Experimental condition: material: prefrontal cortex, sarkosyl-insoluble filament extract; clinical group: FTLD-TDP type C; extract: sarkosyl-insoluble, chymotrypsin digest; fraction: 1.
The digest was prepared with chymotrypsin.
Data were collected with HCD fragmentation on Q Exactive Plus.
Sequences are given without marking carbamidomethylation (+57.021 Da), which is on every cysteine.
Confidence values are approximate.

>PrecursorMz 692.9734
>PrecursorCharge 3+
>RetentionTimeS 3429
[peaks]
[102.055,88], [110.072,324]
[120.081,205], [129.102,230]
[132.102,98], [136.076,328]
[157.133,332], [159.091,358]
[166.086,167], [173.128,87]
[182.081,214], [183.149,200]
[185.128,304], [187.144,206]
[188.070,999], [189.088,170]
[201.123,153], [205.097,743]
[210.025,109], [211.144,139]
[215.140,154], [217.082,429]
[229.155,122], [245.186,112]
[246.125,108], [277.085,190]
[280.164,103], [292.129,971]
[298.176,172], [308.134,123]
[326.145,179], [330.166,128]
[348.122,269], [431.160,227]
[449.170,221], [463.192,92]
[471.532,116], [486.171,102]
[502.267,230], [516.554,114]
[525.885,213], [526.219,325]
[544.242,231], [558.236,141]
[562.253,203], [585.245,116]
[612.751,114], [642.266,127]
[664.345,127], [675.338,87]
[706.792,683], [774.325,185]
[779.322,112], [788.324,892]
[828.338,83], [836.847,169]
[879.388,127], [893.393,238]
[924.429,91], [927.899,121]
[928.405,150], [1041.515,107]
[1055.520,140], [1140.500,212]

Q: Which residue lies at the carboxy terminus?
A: Tryptophan, i.e. W.

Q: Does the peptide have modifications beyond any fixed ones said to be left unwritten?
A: No modification to report.

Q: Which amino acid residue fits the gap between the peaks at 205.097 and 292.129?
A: The step is 87.032; serine (S) has residue mass 87.032 and matches it.

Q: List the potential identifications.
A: TSHCVSASCRHEYPLSW (high, 99%)

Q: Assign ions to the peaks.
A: 102.055: imm E | 110.072: imm H | 136.076: imm Y | 159.091: imm W | 173.128: LS-CO internal | 183.149: PL-CO internal | 189.088: b(2) | 201.123: LS internal | 205.097: y(1) | 211.144: PL internal | 280.164: PLS-H2O internal | 292.129: y(2) | 298.176: PLS internal | 308.134: b(3)-H2O | 326.145: b(3) | 486.171: b(4) | 502.267: y(4) | 585.245: b(5) | 642.266: b(11)^2 | 706.792: b(12)^2 | 779.322: b(13)-H2O^2 | 788.324: b(13)^2 | 828.338: b(14)-NH3^2 | 836.847: b(14)^2 | 893.393: b(15)^2 | 927.899: b(16)-H2O^2 | 928.405: b(16)-NH3^2

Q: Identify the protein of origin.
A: NAD-dependent protein deacetylase sirtuin-2 (SIRT2, Q8IXJ6), residues 192 to 208.

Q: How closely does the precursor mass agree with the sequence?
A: Referenced to the computed m/z of 692.9720, the error is +2.0 ppm.

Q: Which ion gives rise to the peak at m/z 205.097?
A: The ion y(1) gives the peak at m/z 205.097; it corresponds to the last residue (W), charge 1+.